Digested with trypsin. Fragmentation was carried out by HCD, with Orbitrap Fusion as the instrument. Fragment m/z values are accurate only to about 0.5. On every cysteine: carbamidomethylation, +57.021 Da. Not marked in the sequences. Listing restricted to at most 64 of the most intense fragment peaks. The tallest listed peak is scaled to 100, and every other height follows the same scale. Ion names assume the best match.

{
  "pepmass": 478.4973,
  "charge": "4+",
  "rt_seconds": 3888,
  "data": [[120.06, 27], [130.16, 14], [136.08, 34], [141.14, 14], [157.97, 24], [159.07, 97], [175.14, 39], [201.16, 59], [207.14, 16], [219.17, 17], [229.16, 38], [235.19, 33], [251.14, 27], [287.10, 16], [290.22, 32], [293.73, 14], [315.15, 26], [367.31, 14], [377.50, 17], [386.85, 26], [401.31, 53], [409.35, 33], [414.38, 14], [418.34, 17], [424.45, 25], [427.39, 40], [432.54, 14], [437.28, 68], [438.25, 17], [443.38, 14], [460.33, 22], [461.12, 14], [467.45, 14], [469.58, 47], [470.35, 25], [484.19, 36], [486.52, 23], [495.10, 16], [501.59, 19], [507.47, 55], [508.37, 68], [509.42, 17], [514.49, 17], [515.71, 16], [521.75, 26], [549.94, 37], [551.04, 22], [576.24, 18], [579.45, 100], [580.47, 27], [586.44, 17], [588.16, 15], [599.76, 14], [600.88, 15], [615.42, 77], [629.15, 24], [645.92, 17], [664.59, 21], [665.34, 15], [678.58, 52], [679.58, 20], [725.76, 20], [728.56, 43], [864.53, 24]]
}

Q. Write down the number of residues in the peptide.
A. 16 amino acid residues.

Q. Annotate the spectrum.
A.
m/z 175.14: y1 +R
m/z 290.22: y2 +D
m/z 437.28: y3 +F
m/z 508.37: y4 +A
m/z 579.45: y5 +A
m/z 678.58: y6 +V
m/z 864.53: y7 +W
m/z 501.59: y8(2+) +H
m/z 549.94: y9(2+) +P
m/z 725.76: y12(2+) +HLT
m/z 484.19: y12(3+)
m/z 576.24: y14(3+) +YI
m/z 120.06: imm. F
m/z 136.08: imm. Y
m/z 159.07: imm. W
m/z 438.25: y3 isotope
m/z 509.42: y4 isotope
m/z 580.47: y5 isotope
m/z 679.58: y6 isotope

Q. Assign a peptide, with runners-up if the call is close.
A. NAYIHLTPHWVAAFDR
Estimated confidence: confident, 99%
Could also be: none close

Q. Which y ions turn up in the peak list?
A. y1, y2, y3, y4, y5, y6, y7, y8, y9, y12 and y14.

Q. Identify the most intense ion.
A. The signal at m/z 579.45 is annotated y5: the last 5 residues (AAFDR), charge 1+.

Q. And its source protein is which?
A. Uncharacterized protein (TK0001_5815, A0A2N9AYH6), residues 259 to 274 (shared; other genes: 2).

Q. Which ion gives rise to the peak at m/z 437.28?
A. Assignment for m/z 437.28: y3, i.e. the last 3 residues (FDR), charge 1+.